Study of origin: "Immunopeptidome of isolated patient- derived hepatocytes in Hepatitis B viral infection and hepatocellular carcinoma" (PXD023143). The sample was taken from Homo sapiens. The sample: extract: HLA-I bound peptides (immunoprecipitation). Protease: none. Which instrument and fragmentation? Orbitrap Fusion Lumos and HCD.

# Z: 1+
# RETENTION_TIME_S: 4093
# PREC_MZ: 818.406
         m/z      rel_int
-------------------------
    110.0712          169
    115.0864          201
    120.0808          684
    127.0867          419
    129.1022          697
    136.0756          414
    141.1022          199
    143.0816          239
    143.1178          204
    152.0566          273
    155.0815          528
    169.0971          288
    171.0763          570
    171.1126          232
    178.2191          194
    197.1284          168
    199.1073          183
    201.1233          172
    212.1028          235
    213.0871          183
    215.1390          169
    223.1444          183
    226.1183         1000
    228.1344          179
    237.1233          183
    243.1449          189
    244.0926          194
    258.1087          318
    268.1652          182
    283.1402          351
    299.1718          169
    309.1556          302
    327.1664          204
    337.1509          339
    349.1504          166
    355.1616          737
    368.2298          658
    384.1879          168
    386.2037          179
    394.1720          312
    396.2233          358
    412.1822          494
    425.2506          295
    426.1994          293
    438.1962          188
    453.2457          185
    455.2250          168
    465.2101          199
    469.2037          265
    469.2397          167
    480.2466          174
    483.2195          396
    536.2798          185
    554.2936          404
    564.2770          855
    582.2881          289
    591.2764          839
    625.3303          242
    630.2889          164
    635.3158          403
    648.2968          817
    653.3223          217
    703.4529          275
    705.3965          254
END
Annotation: 237.1233: y2 +AF, 591.2764: y6, 648.2968: y7 +G, 171.1126: b2 +GL, 228.1344: b3 +G, 396.2233: b5 +PA, 453.2457: b6 +G, 582.2881: b7 +E, 653.3223: b8 +A, 630.2889: y7-18, 564.2770: b7-18, 635.3158: b8-18, 143.1178: a2, 368.2298: a5, 425.2506: a6, 554.2936: a7, 625.3303: a8, 226.1183: int(GPA), 258.1087: int(AGE), 268.1652: int(LGP), 283.1402: int(GPAG), 355.1616: int(PAGE), 426.1994: int(PAGEA), 120.0808: imm. F
Hits:
* GLGPAGEAF (confidence 98%)
From protein: Solute carrier family 22 member 1 (SLC22A1, O15245) | Protein positions: 76-84 | Taxon: Homo sapiens | Neutral mass: 817.399 Da | Order not fixed by the main ion series: G1-L2, P4-A5